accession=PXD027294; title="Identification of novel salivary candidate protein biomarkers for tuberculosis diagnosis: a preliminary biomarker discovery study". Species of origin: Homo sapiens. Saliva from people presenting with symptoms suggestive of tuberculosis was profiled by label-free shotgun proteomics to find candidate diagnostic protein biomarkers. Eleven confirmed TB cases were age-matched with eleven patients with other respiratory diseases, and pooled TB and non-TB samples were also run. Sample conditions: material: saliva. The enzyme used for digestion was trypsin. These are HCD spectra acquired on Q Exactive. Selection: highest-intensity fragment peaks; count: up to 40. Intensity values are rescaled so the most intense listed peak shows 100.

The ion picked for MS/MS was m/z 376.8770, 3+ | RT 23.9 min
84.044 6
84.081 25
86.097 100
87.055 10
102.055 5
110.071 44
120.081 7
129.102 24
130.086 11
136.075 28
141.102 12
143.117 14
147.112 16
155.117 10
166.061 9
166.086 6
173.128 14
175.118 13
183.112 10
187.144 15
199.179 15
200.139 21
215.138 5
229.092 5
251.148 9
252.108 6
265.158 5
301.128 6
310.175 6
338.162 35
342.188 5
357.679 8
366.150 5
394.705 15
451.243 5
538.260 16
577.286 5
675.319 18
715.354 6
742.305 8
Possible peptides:
1. NILIHNNYK | firm
Modified residues: none
Formula: C51H81N15O14
Monoisotopic mass: 1127.6087 Da
Precursor error: +0.4 ppm
Backbone bonds with an ion: 6 of 8
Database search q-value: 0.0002
From protein: Transmembrane protease serine 11D (TMPRSS11D, O60235)
Position in protein: 257-265
Organism: Homo sapiens
Precursor neutral mass: 1127.609 Da
Residues whose order the peaks leave open: N1-I2
Peak identities: [(147.112, "y1+"), (310.175, "y2+"), (538.260, "y4+"), (675.319, "y5+"), (338.162, "y5++"), (394.705, "y6++"), (451.243, "y7++"), (129.102, "y1-H2O+"), (130.086, "y1-NH3+"), (87.055, "a1+"), (200.139, "a2+"), (229.092, "int NN"), (251.148, "int IH"), (252.108, "int HN"), (366.150, "int HNN"), (84.081, "imm. K-NH3"), (86.097, "imm. L/I"), (110.071, "imm. H"), (136.075, "imm. Y")]